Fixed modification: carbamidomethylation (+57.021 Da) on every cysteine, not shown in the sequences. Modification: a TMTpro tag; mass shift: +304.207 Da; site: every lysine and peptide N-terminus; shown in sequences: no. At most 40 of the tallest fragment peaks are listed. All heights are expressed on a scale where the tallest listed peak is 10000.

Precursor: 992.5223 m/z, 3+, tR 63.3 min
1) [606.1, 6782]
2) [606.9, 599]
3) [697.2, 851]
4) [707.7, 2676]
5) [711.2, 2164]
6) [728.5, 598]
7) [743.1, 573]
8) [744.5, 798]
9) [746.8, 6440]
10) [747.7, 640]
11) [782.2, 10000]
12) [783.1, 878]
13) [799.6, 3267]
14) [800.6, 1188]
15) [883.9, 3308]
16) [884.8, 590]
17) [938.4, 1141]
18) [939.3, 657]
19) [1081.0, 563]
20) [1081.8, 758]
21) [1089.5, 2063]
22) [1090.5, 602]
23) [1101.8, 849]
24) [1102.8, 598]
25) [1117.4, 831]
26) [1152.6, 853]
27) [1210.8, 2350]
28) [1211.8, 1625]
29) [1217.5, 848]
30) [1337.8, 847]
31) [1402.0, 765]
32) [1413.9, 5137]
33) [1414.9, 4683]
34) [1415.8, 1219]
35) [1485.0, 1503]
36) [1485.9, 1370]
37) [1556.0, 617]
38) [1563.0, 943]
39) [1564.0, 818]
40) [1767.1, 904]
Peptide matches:
#1 AHSGAAPWQPLAAPSGASAQAAEQLQR	high, 90%
Elemental formula: C123[13C]7H204N38[15N]2O40
Calculated mass: 2974.5334 Da
Error: +3.9 ppm
Cleavages seen: 9 of 26
Protein's organism: Homo sapiens
Measured neutral mass: 2974.545 Da
Order not shown by the fragments: A1-A5, P7-Q9, P10-L11, P14-A17, S18-A21, E23-R27
Ion assignments: 606.1 = b9++, 707.7 = y14++, 711.2 = b11++, 728.5 = b5, 743.1 = y15++, 744.5 = y6, 746.8 = b12++, 782.2 = b13++, 799.6 = b6, 800.6 = b6 isotope, 883.9 = y18++, 938.4 = b17++, 1089.5 = y21++, 1101.8 = y10, 1102.8 = y10 isotope, 1152.6 = b22++, 1210.8 = b9, 1413.9 = y14, 1414.9 = y14 isotope, 1485.0 = y15, 1485.9 = y15 isotope, 1556.0 = y16, 1563.0 = b13, 1564.0 = b13 isotope

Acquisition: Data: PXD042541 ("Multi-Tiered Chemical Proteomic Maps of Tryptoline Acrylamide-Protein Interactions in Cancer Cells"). The material is from Homo sapiens. Experimental condition: strain: Ramos; material: cells. Digestion was done with trypsin. Fragmented by CID. Fragments were measured at unit resolution, so match them within 0.5 m/z.